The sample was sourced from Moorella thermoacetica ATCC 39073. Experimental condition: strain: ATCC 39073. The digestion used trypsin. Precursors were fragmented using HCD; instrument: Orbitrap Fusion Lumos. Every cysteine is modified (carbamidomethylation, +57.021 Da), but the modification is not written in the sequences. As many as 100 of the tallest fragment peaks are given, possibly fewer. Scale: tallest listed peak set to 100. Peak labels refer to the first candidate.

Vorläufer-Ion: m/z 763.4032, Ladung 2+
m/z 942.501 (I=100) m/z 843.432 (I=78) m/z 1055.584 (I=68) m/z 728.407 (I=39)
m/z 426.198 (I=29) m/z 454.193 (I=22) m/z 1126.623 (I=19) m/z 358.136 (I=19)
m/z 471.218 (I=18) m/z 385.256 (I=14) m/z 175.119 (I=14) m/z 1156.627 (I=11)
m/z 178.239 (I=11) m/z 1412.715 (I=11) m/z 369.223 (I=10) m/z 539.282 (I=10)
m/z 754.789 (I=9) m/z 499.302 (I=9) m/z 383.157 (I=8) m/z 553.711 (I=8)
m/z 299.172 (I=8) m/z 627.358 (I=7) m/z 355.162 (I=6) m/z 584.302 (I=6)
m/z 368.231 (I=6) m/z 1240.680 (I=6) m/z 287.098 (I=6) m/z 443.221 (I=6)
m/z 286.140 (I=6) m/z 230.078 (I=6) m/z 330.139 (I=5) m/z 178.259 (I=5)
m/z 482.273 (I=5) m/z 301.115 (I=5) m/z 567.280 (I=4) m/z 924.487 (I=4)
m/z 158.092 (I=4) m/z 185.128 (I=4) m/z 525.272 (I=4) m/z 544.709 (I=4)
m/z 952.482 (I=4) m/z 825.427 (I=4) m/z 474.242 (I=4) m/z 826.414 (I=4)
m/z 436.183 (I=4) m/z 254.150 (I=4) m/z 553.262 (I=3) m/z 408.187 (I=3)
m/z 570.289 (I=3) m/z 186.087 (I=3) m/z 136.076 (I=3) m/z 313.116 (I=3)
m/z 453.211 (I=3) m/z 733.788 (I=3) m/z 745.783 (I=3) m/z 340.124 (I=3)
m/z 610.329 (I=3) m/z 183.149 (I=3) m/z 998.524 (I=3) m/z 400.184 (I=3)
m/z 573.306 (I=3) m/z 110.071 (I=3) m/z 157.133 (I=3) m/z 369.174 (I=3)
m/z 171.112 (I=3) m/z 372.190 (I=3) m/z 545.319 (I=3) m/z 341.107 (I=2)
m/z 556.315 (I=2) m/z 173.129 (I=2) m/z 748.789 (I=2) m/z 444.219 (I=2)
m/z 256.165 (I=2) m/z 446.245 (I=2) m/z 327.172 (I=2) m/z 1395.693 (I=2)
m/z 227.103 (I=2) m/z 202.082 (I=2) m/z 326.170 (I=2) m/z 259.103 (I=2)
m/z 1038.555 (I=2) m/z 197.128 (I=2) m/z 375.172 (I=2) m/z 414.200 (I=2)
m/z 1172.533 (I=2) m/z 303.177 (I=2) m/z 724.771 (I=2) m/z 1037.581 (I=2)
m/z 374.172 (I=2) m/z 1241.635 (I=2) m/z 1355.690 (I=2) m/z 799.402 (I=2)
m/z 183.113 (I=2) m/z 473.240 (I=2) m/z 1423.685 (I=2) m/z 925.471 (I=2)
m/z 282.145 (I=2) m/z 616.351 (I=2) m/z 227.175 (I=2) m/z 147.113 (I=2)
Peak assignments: [(175.119, "y1"), (385.256, "y3"), (499.302, "y4"), (627.358, "y5"), (728.407, "y6"), (843.432, "y7"), (942.501, "y8"), (1055.584, "y9"), (1126.623, "y10"), (1355.690, "y12"), (1412.715, "y13"), (171.112, "b2"), (286.140, "b3"), (400.184, "b4"), (471.218, "b5"), (584.302, "b6"), (158.092, "y1-17"), (368.231, "y3-17"), (482.273, "y4-17"), (610.329, "y5-17"), (825.427, "y7-18"), (826.414, "y7-17"), (924.487, "y8-18"), (925.471, "y8-17"), (1037.581, "y9-18"), (1038.555, "y9-17"), (1395.693, "y13-17"), (383.157, "b4-17"), (453.211, "b5-18"), (454.193, "b5-17"), (567.280, "b6-17"), (372.190, "a4"), (157.133, "int AL-28"), (185.128, "int AL"), (186.087, "int NA"), (202.082, "int DN-28"), (230.078, "int DN"), (287.098, "int GDN"), (299.172, "int NAL"), (301.115, "int DNA"), (358.136, "int GDNA"), (414.200, "int DNAL")]
Top candidate: IGDNALVDTQNPLR (prob. 0.99)
Modified residues: none; Chemical formula: C64H108N20O23; Matched intensity: 69%; Bonds covered: 12 of 13